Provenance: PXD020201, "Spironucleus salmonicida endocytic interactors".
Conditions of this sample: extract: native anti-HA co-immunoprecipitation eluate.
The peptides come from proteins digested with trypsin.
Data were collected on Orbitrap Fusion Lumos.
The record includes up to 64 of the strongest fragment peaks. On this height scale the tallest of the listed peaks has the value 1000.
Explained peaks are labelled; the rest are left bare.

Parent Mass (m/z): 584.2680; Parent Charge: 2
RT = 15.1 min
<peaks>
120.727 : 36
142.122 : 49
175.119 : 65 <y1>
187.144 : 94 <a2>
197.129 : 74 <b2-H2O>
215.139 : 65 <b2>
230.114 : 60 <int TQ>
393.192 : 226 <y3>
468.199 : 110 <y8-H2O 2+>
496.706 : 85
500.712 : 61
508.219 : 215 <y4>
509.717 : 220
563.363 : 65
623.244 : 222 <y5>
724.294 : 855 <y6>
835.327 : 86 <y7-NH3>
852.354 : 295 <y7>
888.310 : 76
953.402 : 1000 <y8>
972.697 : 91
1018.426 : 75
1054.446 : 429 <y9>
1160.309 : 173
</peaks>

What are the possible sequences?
{"ITTQTDDSMR": "very strong, 99%"}

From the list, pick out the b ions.
b2.

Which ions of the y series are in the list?
y1, y3, y4, y5, y6, y7, y8 and y9.